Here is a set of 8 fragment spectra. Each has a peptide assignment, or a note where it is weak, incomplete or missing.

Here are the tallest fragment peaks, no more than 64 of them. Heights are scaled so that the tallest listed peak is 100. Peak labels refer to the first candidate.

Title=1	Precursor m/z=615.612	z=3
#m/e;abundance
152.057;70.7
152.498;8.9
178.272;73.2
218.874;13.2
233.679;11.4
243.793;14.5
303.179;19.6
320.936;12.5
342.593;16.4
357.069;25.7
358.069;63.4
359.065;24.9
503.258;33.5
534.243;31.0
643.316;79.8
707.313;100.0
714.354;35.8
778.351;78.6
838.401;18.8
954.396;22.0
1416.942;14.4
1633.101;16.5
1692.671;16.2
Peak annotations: none
Likeliest peptide: no confident match

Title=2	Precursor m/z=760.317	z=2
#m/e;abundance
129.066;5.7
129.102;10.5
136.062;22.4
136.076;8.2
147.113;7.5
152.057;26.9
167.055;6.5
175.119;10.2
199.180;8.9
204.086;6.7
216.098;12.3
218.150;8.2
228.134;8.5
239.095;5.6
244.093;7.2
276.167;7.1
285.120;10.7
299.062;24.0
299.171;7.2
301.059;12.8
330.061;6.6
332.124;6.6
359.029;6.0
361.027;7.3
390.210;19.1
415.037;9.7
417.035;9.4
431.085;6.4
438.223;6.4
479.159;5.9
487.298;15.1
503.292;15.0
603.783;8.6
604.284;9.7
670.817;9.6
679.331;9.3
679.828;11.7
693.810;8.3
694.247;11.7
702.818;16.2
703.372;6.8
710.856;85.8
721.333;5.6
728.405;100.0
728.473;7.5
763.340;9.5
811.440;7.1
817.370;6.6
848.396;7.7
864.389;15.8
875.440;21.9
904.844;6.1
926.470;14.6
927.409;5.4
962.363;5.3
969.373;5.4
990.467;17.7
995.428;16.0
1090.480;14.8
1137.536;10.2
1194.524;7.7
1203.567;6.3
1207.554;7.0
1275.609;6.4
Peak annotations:
175.119 → y(1) +R
276.167 → y(2) +T
390.210 → y(3) +N
503.292 → y(4) +L
728.405 → y(6) +PQ
875.440 → y(7) +M[Oxidation]
438.223 → y(7)^2+
990.467 → y(8) +D
1137.536 → y(9) +F
216.098 → b(2) +TN
811.440 → y(7)-CH4SO
926.470 → y(8)-CH4SO
603.783 → y(10)-H3PO4^2+
285.120 → b(3)-H3PO4
694.247 → b(6)-H3PO4
604.284 → y(10)-H3PO4^2+ isotope
Likeliest peptide: TNS[Phospho]FDM[Oxidation]PQLNTR - 98%
Modifications: phosphorylation on S3 and oxidation on M6

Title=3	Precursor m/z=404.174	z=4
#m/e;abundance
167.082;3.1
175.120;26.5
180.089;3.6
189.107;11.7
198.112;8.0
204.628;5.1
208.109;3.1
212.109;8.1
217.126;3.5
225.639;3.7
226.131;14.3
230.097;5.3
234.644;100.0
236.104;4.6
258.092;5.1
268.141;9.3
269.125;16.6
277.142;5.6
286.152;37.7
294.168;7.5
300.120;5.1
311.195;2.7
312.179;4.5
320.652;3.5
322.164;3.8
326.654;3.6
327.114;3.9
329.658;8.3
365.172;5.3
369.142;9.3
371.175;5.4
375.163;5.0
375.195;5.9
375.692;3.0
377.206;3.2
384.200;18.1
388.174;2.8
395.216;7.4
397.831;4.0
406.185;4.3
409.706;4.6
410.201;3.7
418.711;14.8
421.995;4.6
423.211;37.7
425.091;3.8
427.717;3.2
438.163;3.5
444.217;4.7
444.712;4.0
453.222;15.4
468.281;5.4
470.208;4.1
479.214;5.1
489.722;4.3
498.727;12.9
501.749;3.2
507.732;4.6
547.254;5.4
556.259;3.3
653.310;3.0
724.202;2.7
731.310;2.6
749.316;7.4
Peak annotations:
175.120 → y(1) +R
468.281 → y(3) +HR
234.644 → y(3)^2+
384.200 → y(6)^2+ +PSD
397.831 → y(9)^3+ +PC[Carbamidomethyl]S[Phospho]
286.152 → b(2) +ER
423.211 → b(3) +H
212.109 → b(3)^2+
226.131 → y(3)-NH3^2+
653.310 → y(5)-NH3
375.195 → y(6)-H2O^2+
418.711 → y(7)-H3PO4^2+
498.727 → y(8)-H3PO4^2+
547.254 → y(9)-H3PO4^2+
268.141 → b(2)-H2O
269.125 → b(2)-NH3
406.185 → b(3)-NH3
749.316 → b(6)-H3PO4
375.163 → b(6)-H3PO4^2+
395.216 → a(3)
230.097 → internal-PC[Carbamidomethyl]-CO
258.092 → internal-PC[Carbamidomethyl]
294.168 → internal-RH
300.120 → internal-PSD
425.091 → internal-PC[Carbamidomethyl]S[Phospho]
724.202 → internal-PC[Carbamidomethyl]S[Phospho]PSD
375.692 → y(6)-H2O^2+ isotope
Likeliest peptide: ERHPC[Carbamidomethyl]S[Phospho]PSDHRR - 95%
Modifications: carbamidomethylation on C5 and phosphorylation on S6

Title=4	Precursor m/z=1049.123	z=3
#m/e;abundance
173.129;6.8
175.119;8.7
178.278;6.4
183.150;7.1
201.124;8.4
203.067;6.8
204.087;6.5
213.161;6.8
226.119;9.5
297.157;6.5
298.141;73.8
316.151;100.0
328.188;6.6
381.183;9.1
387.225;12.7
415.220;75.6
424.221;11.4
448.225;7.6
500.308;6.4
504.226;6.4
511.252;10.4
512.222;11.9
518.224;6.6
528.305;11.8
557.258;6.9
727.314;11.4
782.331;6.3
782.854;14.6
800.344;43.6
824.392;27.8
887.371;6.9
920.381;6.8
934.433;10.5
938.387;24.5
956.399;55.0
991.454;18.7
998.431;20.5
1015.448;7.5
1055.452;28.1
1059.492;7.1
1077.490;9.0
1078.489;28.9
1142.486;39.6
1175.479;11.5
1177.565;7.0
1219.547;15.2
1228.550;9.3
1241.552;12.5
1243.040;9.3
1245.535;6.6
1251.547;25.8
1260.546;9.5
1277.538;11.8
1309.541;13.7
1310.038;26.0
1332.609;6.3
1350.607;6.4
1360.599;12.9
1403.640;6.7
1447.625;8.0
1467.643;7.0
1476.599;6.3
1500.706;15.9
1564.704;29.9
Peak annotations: none
Likeliest peptide: unassigned

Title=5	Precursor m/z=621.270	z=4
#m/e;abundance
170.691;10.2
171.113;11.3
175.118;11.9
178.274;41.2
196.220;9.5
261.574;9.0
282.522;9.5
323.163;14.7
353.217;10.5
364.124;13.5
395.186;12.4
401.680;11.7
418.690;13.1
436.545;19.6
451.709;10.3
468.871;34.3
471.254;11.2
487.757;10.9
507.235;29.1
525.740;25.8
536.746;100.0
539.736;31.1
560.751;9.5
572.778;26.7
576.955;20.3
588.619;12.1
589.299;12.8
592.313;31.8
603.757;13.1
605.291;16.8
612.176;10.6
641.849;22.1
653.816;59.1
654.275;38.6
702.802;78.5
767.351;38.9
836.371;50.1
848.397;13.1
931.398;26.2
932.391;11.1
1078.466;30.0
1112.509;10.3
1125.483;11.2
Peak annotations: none
Likeliest peptide: no confident match

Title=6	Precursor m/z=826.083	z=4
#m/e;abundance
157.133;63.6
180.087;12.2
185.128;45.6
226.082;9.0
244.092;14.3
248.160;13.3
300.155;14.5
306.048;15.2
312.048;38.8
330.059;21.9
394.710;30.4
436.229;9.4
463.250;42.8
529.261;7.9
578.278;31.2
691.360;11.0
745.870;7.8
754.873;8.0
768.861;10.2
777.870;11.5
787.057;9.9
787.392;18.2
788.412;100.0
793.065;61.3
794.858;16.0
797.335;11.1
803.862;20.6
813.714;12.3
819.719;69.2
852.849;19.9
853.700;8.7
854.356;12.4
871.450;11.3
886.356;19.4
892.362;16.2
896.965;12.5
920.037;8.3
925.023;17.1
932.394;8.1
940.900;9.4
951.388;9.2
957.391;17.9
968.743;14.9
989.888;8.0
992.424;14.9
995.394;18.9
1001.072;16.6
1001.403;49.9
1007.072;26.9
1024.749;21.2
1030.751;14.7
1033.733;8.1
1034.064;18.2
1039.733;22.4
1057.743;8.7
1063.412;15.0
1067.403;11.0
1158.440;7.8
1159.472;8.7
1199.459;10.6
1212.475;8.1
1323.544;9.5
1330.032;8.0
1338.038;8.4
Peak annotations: none
Likeliest peptide: not identified

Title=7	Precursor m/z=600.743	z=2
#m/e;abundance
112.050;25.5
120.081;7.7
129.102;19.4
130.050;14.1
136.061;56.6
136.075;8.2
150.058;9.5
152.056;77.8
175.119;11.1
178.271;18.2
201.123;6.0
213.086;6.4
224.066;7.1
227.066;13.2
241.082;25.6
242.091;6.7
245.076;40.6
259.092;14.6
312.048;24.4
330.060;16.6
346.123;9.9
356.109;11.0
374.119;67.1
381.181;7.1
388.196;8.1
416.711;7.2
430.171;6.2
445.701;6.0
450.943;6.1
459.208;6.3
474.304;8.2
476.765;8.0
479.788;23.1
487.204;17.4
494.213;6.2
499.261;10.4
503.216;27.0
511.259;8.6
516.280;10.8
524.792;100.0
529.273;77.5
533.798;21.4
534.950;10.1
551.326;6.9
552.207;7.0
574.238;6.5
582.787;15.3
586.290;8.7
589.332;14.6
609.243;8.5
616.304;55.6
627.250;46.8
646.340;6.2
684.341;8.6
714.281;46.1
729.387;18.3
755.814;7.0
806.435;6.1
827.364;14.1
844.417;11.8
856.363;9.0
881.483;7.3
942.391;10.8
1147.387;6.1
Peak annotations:
175.119 → y(1) +R
627.250 → y(5)
714.281 → y(6) +S
827.364 → y(7) +L
942.391 → y(8) +D
130.050 → b(1) +[Acetyl]-S
259.092 → b(2) +E
374.119 → b(3) +D
487.204 → b(4) +L
574.238 → b(5) +S
529.273 → y(5)-H3PO4
609.243 → y(5)-H2O
616.304 → y(6)-H3PO4
729.387 → y(7)-H3PO4
844.417 → y(8)-H3PO4
241.082 → b(2)-H2O
356.109 → b(3)-H2O
346.123 → a(3)
459.208 → a(4)
Likeliest peptide: [Acetyl]-SEDLSPTSS[Phospho]R - 55% / [Acetyl]-SEDLSPTS[Phospho]SR - 35% / [Acetyl]-SEDLSPT[Phospho]SSR - 5%
These differ only in where the modification sits.

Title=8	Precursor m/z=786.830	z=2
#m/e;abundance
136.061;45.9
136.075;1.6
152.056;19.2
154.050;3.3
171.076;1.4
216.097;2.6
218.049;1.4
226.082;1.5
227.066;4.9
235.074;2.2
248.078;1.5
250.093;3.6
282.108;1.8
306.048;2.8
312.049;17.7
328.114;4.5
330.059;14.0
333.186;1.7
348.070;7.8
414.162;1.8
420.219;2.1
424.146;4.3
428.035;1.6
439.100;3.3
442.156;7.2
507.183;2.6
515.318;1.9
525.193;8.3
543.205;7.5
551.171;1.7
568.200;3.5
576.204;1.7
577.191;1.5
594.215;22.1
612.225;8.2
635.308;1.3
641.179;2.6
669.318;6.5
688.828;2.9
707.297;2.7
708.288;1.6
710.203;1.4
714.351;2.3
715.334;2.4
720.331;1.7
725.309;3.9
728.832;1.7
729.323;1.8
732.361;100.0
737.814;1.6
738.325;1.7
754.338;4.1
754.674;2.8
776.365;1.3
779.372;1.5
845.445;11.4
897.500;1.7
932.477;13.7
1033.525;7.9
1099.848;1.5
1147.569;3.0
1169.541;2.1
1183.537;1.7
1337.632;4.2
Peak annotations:
333.186 → y(3) +SAR
420.219 → y(4) +S
635.308 → y(6) +NT
732.361 → y(7) +P
845.445 → y(8) +I
932.477 → y(9) +S
1033.525 → y(10) +T
1147.569 → y(11) +N
641.179 → b(5)
714.351 → y(7)-H2O
715.334 → y(7)-NH3
227.066 → b(2)-H3PO4
328.114 → b(3)-H3PO4
442.156 → b(4)-H3PO4
543.205 → b(5)-H3PO4
710.203 → b(6)-H2O
216.097 → internal-TN
Likeliest peptide: [Acetyl]-S[Phospho]DTNTSIPNTSSAR - 70% / [Acetyl]-SDT[Phospho]NTSIPNTSSAR - 25%
These differ only in where the modification sits.

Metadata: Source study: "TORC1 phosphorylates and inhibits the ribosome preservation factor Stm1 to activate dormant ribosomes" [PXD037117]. Species listed for the study: Saccharomyces cerevisiae and Homo sapiens. Instrument | Orbitrap Fusion Lumos.